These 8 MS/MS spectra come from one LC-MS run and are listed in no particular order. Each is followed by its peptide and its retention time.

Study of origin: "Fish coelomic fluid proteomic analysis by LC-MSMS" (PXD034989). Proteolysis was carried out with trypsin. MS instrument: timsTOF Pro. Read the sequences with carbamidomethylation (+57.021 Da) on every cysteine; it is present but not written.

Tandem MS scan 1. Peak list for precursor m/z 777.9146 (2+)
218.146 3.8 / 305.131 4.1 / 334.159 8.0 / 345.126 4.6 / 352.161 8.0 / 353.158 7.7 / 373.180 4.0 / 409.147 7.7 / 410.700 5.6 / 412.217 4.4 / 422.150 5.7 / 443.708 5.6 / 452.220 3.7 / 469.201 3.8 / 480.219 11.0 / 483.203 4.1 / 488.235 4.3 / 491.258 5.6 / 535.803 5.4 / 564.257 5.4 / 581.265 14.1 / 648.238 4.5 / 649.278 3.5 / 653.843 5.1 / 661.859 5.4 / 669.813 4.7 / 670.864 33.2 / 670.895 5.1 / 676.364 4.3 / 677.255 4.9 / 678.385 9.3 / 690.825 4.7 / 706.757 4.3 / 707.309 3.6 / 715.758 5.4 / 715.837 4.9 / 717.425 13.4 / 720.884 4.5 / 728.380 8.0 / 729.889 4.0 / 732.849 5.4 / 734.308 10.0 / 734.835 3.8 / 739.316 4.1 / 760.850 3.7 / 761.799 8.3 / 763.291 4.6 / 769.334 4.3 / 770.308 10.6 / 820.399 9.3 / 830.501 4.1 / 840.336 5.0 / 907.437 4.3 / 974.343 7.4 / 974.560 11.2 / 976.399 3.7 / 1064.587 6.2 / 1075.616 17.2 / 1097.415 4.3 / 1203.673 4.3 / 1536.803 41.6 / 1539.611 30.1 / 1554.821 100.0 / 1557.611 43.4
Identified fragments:
m/z 1554.821: precursor+
m/z 670.864: y12++
m/z 1075.616: y10+
m/z 581.265: b5+
m/z 717.425: y6+
m/z 974.560: y9+
m/z 480.219: b4+
m/z 820.399: b8-H2O+
m/z 352.161: b3+
m/z 728.380: y13++
m/z 1064.587: b10+
m/z 491.258: y4+
m/z 410.700: b8-H2O++
m/z 661.859: y12-H2O++
m/z 1203.673: y11+
m/z 830.501: y7+
m/z 373.180: y3-NH3+
m/z 707.309: b7-H2O+
Top hit: VDHQTGSLIITNTR - 99%
Elution time: 29.3 minutes

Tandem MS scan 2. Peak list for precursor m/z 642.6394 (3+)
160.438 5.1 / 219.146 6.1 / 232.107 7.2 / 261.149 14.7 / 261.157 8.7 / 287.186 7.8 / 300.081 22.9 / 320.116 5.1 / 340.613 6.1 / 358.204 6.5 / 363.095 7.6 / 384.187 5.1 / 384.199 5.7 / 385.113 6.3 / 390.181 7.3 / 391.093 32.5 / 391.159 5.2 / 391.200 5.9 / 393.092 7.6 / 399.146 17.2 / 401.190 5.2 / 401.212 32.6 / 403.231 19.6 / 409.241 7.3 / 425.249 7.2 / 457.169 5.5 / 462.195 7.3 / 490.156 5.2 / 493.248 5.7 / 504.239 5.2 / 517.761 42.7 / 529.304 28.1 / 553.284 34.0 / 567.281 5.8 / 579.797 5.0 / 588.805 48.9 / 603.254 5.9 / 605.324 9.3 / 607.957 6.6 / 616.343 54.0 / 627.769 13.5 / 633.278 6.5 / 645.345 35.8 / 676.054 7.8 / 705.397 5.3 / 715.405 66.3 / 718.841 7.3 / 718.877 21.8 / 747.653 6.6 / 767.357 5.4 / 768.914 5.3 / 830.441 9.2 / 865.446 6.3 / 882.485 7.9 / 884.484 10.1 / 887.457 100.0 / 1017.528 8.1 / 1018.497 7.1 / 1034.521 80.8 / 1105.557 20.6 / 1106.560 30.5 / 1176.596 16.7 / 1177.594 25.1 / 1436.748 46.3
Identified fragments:
m/z 887.457: y8+
m/z 1034.521: y9+
m/z 715.405: y6+
m/z 616.343: y5+
m/z 588.805: y11++
m/z 1436.748: y13+
m/z 517.761: y9++
m/z 645.345: y12++
m/z 553.284: y10++
m/z 401.212: y3+
m/z 391.093: b3+
m/z 529.304: y4+
m/z 718.877: y13++
m/z 1105.557: y10+
m/z 403.231: int(FLAA)
m/z 1176.596: y11+
m/z 830.441: y7+
m/z 261.157: int(FL)
m/z 363.095: a3+
m/z 358.204: y6++
m/z 391.159: int(AFGD)
m/z 490.156: b4+
m/z 384.187: y3-NH3+
m/z 579.797: y11-H2O++
Top hit: DDCVFLAAFGDVSKPER - 99%
Elution time: 75.2 minutes

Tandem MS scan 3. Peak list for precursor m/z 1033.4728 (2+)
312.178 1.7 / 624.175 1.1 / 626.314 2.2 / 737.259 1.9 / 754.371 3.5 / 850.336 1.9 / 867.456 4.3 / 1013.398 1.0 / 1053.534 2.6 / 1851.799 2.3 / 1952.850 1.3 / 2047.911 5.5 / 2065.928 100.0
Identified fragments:
m/z 2065.928: precursor+
m/z 867.456: y6+
m/z 754.371: y5+
m/z 1053.534: y7+
m/z 1851.799: y13+
m/z 626.314: y4+
m/z 737.259: b6+
m/z 850.336: b7+
m/z 312.178: y2+
m/z 1952.850: y14+
m/z 1013.398: b8+
Top hit: LTCSCDIYWLQQWHR - 99%
Elution time: 70.3 minutes

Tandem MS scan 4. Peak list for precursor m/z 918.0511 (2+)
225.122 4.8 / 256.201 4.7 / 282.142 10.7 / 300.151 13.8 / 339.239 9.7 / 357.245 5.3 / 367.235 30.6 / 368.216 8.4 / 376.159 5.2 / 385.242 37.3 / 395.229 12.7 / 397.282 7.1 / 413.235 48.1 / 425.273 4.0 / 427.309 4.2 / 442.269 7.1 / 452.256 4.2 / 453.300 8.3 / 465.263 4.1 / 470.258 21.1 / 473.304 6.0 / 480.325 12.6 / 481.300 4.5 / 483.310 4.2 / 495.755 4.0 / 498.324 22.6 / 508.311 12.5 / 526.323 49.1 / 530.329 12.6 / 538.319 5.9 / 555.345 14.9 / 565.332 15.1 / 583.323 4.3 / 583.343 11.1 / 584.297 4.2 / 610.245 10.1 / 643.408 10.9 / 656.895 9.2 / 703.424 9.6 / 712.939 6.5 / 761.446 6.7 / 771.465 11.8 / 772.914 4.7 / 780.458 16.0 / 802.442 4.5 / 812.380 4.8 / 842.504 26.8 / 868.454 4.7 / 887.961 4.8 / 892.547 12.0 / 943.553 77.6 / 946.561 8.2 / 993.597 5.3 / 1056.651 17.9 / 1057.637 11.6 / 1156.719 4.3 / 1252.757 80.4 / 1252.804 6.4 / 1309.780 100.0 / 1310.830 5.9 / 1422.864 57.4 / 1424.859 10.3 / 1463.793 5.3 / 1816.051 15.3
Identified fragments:
m/z 1309.780: y13+
m/z 1252.757: y12+
m/z 943.553: y9+
m/z 1422.864: y14+
m/z 526.323: b5+
m/z 413.235: b4+
m/z 385.242: a4+
m/z 367.235: int(LGPV)
m/z 842.504: y8+
m/z 498.324: a5+
m/z 1056.651: y10+
m/z 565.332: b6-H2O+
m/z 555.345: a6+
m/z 300.151: b3+
m/z 395.229: b4-H2O+
m/z 530.329: y5+
m/z 508.311: b5-H2O+
m/z 892.547: b9+
m/z 771.465: y7+
m/z 583.343: b6+
m/z 643.408: y6+
m/z 282.142: b3-H2O+
m/z 703.424: y14-NH3++
m/z 397.282: int(LGIL)
m/z 761.446: b8-H2O+
m/z 473.304: y4+
m/z 993.597: b10+
m/z 225.122: b2-H2O+
Top hit: ELGILGPVITAQIGNVIK - 99%
Elution time: 94.4 minutes

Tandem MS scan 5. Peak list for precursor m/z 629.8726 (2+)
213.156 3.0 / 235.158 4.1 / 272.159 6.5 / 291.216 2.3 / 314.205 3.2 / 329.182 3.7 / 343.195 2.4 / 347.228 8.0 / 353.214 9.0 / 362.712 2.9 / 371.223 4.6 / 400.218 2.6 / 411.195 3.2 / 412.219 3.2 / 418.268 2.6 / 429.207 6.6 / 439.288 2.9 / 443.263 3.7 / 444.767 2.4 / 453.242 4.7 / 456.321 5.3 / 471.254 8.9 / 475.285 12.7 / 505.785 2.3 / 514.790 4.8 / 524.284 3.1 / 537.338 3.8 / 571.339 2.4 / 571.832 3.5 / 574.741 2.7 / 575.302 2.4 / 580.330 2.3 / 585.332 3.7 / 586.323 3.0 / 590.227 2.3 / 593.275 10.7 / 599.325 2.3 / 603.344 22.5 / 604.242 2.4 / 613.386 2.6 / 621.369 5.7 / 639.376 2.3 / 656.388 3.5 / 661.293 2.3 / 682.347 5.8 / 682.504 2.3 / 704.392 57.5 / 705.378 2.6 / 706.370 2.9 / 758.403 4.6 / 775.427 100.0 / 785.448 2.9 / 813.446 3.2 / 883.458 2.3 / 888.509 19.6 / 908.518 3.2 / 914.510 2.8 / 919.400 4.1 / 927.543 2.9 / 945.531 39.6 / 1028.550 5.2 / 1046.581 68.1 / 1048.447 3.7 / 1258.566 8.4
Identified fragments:
m/z 775.427: y8+
m/z 1046.581: y11+
m/z 704.392: y7+
m/z 945.531: y10+
m/z 603.344: y6+
m/z 888.509: y9+
m/z 475.285: y5+
m/z 353.214: b4-H2O+
m/z 347.228: y3+
m/z 272.159: int(LTG)
m/z 621.369: precursor-NH3++
m/z 1028.550: y11-H2O+
m/z 514.790: y11-H2O++
m/z 758.403: y8-NH3+
m/z 371.223: b4+
m/z 537.338: b6-H2O+
m/z 329.182: int(GAIS)
m/z 585.332: y6-H2O+
m/z 656.388: b7+
m/z 571.832: y12-NH3++
m/z 314.205: b3+
m/z 586.323: y6-NH3+
m/z 213.156: b2+
m/z 418.268: y4+
m/z 444.767: y9++
m/z 343.195: int(TGIA)
m/z 571.339: y12-H2O++
m/z 580.330: y12++
Top hit: VLTGIATQGAISK - 99%
Elution time: 39.2 minutes

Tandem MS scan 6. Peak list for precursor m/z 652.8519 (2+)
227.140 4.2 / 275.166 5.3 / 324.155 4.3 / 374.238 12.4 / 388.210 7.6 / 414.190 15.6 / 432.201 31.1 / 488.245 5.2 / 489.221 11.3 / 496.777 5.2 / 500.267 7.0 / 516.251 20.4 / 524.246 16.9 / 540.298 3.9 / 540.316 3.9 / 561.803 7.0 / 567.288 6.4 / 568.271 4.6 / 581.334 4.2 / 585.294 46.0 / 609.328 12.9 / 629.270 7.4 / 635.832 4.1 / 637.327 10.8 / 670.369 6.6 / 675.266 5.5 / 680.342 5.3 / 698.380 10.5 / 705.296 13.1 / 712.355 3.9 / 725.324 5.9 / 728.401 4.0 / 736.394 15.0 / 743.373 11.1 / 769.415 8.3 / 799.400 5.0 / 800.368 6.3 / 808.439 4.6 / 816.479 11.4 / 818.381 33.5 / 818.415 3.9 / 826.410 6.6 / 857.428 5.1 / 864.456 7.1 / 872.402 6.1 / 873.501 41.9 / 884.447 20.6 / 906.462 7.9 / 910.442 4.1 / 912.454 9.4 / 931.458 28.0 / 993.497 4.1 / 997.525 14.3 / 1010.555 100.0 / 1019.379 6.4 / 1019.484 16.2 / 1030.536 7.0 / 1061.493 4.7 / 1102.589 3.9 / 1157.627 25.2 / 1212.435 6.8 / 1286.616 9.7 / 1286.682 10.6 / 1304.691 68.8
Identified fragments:
m/z 1010.555: y10+
m/z 1304.691: precursor+
m/z 873.501: y9+
m/z 818.381: b7+
m/z 432.201: b3+
m/z 931.458: b8+
m/z 1157.627: y11+
m/z 414.190: b3-H2O+
m/z 705.296: b6+
m/z 374.238: y4+
m/z 816.479: y8+
m/z 489.221: b4+
m/z 1030.536: b9+
m/z 800.368: b7-H2O+
m/z 496.777: y10-H2O++
Top hit: FFHGSELIVAGK - 99%
Elution time: 44.6 minutes

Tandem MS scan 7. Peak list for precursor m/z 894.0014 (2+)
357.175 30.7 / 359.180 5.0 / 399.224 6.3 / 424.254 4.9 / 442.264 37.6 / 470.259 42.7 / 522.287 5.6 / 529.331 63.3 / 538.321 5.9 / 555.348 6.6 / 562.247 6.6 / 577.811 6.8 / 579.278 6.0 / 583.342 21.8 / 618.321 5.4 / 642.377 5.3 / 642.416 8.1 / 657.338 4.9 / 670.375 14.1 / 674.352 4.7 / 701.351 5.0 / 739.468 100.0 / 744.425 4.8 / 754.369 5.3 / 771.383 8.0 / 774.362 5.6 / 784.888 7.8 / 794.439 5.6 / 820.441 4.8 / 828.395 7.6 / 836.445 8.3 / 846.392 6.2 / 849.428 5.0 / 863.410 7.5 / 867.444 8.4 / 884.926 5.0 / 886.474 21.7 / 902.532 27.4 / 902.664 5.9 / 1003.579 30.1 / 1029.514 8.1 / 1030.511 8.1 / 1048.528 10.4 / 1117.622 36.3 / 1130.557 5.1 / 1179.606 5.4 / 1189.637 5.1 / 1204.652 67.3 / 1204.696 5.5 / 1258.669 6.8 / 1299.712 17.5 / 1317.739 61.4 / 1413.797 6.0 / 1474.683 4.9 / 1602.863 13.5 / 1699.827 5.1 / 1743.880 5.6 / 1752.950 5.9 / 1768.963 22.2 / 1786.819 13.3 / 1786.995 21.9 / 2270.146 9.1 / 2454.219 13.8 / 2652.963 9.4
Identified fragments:
m/z 739.468: y7+
m/z 1204.652: y11+
m/z 529.331: y5+
m/z 1317.739: y12+
m/z 470.259: b5+
m/z 442.264: a5+
m/z 1117.622: y10+
m/z 357.175: b4+
m/z 1003.579: y9+
m/z 902.532: y8+
m/z 1786.995: precursor+
m/z 583.342: b6+
m/z 670.375: b7+
m/z 1602.863: y15+
m/z 1048.528: b10+
m/z 1030.511: b10-H2O+
m/z 642.416: y6+
m/z 1258.669: b12+
m/z 555.348: a6+
m/z 399.224: int(IDGI)
m/z 1413.797: y13-NH3+
m/z 642.377: a7+
m/z 744.425: y14++
Top hit: AIDGILSNTYPLPSVVK - 99%
Elution time: 80.9 minutes

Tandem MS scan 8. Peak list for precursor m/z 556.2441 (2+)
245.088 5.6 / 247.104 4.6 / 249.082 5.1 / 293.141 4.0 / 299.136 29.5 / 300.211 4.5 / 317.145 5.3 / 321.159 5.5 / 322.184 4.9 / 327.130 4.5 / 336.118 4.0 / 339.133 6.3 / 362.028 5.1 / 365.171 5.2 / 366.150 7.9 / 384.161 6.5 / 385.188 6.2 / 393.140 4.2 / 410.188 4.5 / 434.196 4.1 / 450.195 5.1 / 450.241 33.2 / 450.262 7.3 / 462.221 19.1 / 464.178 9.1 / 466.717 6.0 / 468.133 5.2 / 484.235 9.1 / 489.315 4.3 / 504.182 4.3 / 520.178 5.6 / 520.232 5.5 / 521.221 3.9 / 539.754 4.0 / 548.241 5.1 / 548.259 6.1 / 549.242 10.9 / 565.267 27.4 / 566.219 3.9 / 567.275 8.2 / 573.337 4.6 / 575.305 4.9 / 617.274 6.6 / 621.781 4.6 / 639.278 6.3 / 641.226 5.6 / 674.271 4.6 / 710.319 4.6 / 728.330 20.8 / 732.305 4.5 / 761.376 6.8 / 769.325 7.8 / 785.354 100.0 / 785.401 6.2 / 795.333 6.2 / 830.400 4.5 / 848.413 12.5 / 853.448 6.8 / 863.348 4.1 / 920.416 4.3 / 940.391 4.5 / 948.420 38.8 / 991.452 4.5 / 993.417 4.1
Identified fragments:
m/z 785.354: y7+
m/z 948.420: y8+
m/z 450.241: y4+
m/z 299.136: a2+
m/z 565.267: y5+
m/z 728.330: y6+
m/z 548.241: y5-NH3+
m/z 322.184: y2+
m/z 710.319: y6-H2O+
m/z 327.130: b2+
m/z 393.140: int(GYDG)
m/z 336.118: int(GYD)
Top hit: YYGYDGAFR - 99%
Elution time: 56.3 minutes